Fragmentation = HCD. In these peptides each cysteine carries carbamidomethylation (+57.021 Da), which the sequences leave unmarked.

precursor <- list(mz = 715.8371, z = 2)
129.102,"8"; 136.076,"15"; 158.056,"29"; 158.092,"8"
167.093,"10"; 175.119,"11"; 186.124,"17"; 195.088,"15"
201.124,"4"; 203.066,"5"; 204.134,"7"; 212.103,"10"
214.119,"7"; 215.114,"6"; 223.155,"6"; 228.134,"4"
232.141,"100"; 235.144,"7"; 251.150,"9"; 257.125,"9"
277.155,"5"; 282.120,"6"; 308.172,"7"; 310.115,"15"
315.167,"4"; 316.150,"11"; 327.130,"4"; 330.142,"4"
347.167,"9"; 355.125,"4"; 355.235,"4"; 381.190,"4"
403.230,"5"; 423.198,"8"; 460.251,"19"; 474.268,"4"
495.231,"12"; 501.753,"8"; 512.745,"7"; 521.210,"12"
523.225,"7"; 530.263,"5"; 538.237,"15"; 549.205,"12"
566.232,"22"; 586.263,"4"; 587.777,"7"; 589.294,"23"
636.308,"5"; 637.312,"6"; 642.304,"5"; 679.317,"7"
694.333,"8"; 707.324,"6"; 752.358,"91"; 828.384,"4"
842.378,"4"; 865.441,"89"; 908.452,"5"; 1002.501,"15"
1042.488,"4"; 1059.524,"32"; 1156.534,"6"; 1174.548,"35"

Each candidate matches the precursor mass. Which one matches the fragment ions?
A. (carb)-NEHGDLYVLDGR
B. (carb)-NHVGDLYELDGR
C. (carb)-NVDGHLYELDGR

(carb)-NVDGHLYELDGR, labeled C. The number of matched b and y ions is 6 for A, 12 for B and 19 for C.

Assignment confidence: near certain
Peak assignments: Imm-Y at 136.076, b1 at 158.056, y1-17 at 158.092, internal GH-28 at 167.093, y1 at 175.119, internal GH at 195.088, y2-17 at 215.114, internal HL-28 at 223.155, y2 at 232.141, internal HL at 251.150, b2 at 257.125, internal LY at 277.155, internal GHL at 308.172, internal DGH at 310.115, y3-17 at 330.142, y3 at 347.167, b3-17 at 355.125, internal DGHL at 423.198, y4 at 460.251, y8^2 at 501.753, y9^2 at 530.263, a5 at 538.237, b5-17 at 549.205, b5 at 566.232, y10^2 at 587.777, y5 at 589.294, y11^2 at 637.312, b6 at 679.317, parent-17^2 at 707.324, y6 at 752.358, b7 at 842.378, y7 at 865.441, y8 at 1002.501, y9-17 at 1042.488, y9 at 1059.524, y10-18 at 1156.534, y10 at 1174.548